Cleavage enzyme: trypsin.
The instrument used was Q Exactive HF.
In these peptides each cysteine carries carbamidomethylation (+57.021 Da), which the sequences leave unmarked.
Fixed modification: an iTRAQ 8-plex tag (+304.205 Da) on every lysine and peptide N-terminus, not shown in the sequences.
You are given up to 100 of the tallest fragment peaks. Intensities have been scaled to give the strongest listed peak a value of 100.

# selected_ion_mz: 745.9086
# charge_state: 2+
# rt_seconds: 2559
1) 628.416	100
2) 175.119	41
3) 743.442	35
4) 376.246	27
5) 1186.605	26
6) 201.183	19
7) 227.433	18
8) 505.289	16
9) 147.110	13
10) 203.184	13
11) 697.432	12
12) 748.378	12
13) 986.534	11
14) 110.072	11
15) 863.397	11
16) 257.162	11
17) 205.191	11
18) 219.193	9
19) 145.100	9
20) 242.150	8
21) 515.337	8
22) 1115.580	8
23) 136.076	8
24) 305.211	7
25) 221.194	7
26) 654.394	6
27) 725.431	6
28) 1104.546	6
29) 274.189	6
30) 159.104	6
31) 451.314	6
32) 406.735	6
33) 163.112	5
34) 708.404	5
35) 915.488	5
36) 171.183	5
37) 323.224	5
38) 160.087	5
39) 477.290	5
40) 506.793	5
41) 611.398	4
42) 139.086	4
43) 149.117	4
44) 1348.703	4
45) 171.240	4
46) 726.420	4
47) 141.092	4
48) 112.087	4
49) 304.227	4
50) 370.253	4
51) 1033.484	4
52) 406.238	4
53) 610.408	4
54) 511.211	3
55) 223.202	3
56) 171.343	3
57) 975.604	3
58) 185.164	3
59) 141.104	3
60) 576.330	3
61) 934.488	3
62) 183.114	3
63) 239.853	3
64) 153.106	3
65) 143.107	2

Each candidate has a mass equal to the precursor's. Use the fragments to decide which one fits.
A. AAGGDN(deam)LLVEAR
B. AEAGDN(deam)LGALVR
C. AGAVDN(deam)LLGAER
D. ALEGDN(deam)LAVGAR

Candidate B: AEAGDN(deam)LGALVR. b and y ions with a match: 3 for A, 14 for B, 3 for C and 3 for D.

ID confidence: almost certain, 99%
Assignments: 112.087 imm(R-NH3); 175.119 y1; 242.150 LGA internal; 257.162 y2-NH3; 274.189 y2; 305.211 whole tag; 376.246 b1; 477.290 a2; 505.289 b2; 515.337 y5; 576.330 b3; 611.398 y6-NH3; 628.416 y6; 726.420 y7-NH3; 743.442 y7; 748.378 b5; 863.397 b6; 915.488 y9; 986.534 y10; 1104.546 b9; 1115.580 y11